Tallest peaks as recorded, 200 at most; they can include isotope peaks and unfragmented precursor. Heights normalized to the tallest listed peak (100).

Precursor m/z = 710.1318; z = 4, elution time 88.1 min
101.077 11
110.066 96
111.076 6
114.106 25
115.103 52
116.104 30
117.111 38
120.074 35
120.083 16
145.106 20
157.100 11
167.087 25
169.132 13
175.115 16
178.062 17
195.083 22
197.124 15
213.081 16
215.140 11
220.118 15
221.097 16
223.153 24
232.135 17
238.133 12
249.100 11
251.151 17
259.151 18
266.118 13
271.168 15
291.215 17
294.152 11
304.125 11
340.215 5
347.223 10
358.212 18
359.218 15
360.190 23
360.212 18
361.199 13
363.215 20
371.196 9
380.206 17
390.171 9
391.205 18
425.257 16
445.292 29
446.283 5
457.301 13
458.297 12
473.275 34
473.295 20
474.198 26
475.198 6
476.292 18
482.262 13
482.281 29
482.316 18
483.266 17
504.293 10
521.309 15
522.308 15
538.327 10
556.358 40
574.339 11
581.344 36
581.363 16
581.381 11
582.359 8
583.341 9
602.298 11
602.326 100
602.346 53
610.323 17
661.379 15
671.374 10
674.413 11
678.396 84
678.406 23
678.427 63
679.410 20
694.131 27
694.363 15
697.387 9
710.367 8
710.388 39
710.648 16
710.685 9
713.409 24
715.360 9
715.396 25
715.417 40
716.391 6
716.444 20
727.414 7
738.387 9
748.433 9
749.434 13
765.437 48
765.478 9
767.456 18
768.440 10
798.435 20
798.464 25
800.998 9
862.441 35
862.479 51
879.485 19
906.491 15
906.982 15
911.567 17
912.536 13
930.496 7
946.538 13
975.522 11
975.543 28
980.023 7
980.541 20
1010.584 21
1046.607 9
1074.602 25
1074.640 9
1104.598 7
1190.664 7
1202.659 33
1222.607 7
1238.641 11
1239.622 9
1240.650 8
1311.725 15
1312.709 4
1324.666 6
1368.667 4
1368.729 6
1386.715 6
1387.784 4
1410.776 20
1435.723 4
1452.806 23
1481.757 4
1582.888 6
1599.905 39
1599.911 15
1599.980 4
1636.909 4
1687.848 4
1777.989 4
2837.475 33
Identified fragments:
y3 +HLR: 425.26
y4 +G: 482.28
y5 +V: 581.34
y6 +P: 678.41
y7 +S: 765.44
y8 +N: 879.49
y11 +PDF: 1238.64
b3 +[iTRAQ4plex]-SQL: 473.28
b4 +E: 602.33
b5 +L: 715.42
b6 +M[Oxidation]: 862.44
b7 +L: 975.52
b8 +V: 1074.60
b9 +Q: 1202.66
b11 +HI: 1452.81
b14 2+ +FPD: 906.49
b15 2+ +F: 980.02
y6-NH3: 661.38
y12-NH3: 1368.67
y13-NH3: 1481.76
b5-H2O: 697.39
a3: 445.29
a8: 1046.61
precursor-CH4SO 4+: 694.13
precursor: 2837.48
int IFP: 358.21
int QLE: 371.20
int ELM[Oxidation]: 390.17
int PDFN: 474.20
int PVGHL: 504.29
immonium F: 120.08
reporter: 114.11
reporter: 115.10
reporter: 116.10
reporter: 117.11
int PDFN 13C: 475.20
y6 13C: 679.41
Potential peptides:
* [iTRAQ4plex]-SQLELM[Oxidation]LVQHIFPDFNSPVGHLR 0.99
PTMs: an iTRAQ 4-plex tag on the N-terminus and oxidation on M6; Calculated mass: 2836.4816 Da; Backbone bonds with an ion: 16 of 22; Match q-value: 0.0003; Observed mass: 2836.498 Da; Residues whose order the peaks leave open: S1-L3, H10-I11, P13-D14, H21-R23

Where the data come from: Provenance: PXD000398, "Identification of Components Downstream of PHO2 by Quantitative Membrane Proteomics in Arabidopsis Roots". Organism of origin: Arabidopsis thaliana. Experimental condition: material: root; fraction: SCX fraction 48. Proteolysis: trypsin. MS instrument: TripleTOF 5600.